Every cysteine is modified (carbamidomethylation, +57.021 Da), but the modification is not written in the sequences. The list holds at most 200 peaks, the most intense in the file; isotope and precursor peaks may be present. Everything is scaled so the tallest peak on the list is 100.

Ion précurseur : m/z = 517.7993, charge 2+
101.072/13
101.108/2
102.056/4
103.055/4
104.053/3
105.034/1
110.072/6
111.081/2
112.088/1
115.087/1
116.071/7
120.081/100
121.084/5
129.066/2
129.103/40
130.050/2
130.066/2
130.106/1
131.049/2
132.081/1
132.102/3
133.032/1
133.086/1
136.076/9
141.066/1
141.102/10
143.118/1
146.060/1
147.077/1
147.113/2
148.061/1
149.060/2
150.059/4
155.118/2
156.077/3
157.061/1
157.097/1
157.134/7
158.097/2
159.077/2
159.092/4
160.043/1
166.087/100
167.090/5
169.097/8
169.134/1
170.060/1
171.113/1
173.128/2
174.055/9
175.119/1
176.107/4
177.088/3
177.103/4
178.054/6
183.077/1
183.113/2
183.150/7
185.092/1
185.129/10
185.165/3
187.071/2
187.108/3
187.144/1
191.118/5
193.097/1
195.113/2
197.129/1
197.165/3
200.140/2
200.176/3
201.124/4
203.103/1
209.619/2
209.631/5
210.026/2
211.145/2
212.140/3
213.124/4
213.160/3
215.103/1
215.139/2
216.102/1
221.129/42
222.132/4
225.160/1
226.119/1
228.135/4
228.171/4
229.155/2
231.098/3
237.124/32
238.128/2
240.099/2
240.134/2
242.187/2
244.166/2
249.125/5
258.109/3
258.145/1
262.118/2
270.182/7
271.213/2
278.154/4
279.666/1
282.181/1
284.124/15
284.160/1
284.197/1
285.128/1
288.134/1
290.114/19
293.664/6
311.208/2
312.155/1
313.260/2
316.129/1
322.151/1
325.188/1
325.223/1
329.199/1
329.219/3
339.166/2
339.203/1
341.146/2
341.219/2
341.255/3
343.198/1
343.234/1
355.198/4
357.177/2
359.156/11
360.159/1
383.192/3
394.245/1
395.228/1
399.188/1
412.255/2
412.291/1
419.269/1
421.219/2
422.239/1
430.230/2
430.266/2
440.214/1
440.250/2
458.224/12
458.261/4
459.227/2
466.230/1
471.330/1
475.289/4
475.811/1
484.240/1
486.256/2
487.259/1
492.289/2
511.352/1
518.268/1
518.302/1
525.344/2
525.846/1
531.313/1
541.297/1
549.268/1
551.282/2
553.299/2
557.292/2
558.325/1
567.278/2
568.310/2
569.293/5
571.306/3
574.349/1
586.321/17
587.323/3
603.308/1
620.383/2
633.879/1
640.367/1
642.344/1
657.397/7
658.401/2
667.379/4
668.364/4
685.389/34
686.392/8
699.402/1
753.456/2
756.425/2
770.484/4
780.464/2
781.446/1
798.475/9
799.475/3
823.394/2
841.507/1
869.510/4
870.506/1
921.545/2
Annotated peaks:
- 166.087: y1
- 237.124: y2
- 228.171: b2
- 329.219: b3
- 458.261: b4
- 586.321: b5
- 293.664: b5^2
- 685.389: b6
- 343.198: b6^2
- 798.475: b7
- 869.510: b8
- 211.145: b2-NH3
- 311.208: b3-H2O
- 440.250: b4-H2O
- 568.310: b5-H2O
- 569.293: b5-NH3
- 667.379: b6-H2O
- 668.364: b6-NH3
- 780.464: b7-H2O
- 781.446: b7-NH3
- 101.108: a1
- 200.176: a2
- 430.266: a4
- 558.325: a5
- 657.397: a6
- 157.134: internal LA-CO
- 173.128: internal VT-CO
- 183.113: internal VT-H2O
- 185.129: internal LA
- 185.165: internal VL-CO
- 200.140: internal QV-CO
- 201.124: internal VT
- 203.103: internal TE-CO
- 213.160: internal VL
- 228.135: internal QV
- 231.098: internal TE
- 240.099: internal EQ-H2O
- 258.109: internal EQ
- 284.197: internal VLA
- 339.166: internal EQV-H2O
- 341.146: internal TEQ-H2O
- 341.219: internal QVL
- 357.177: internal EQV
- 359.156: internal TEQ
- 412.255: internal QVLA
- 458.224: internal VTEQ
- 101.072: imm(Q)
- 102.056: imm(E)
- 120.081: imm(F)
- 121.084: imm(F) 13C
- 167.090: y1 13C
- 238.128: y2 13C
- 360.159: internal TEQ 13C
- 459.227: internal VTEQ 13C
- 587.323: b5 13C
- 658.401: a6 13C
- 686.392: b6 13C
- 799.475: b7 13C
- 870.506: b8 13C
Candidate sequences:
* KVTEQVLAF (0.99)
Modified residues: none
Molecular formula: C48H79N11O14
Calculated monoisotopic mass: 1033.5808 Da
Precursor mass error: +3.1 ppm
Intensity explained: 53%
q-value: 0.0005
Observed mass: 1033.584 Da
Peptide ends: one end was not made by the enzyme
Order not fixed by the main ion series: K1-V2

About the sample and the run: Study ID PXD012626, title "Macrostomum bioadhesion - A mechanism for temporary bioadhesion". Taxonomy: Macrostomum lignano. Experimental condition: strain: DV1; material: tail tissue; extract: deglycosylated. Proteolysis was carried out with Lys-N. The spectra come from Q Exactive, and fragmentation was by HCD.